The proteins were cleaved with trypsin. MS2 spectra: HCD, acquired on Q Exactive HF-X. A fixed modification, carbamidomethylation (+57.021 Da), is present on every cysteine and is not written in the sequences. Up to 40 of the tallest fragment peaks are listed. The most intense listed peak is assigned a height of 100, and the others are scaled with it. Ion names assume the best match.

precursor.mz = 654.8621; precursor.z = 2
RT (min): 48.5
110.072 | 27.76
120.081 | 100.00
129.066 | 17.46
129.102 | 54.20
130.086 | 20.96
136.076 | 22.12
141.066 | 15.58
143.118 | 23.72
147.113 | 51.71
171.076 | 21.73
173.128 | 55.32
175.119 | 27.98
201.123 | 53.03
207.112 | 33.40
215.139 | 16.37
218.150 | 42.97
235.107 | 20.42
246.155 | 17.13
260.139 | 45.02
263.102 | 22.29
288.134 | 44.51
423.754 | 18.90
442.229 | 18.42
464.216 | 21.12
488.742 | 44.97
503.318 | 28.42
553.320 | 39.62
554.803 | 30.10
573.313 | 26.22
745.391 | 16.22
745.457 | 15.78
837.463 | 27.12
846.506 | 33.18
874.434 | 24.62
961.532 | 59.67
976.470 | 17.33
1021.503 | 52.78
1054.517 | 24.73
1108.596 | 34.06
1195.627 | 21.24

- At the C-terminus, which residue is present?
  It is lysine (K).

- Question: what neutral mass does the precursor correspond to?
  Mass (neutral) 1307.710 Da, computed as (m/z − 1.00728) × 2.

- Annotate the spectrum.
  immonium F 120.081
y1-H2O 129.102
y1-NH3 130.086
y1 147.113
a2 173.128
b2 201.123
int(SF-CO) 207.112
int(TI) 215.139
y2 218.150
int(SF) 235.107
int(FD) 263.102
y7²⁺ 423.754
y5 503.318
y9²⁺ 554.803
y6 745.457
y7 846.506
y8 961.532
y9 1108.596
y10 1195.627

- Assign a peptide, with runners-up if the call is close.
  - LSFDTK(gg)ATIAK (99%)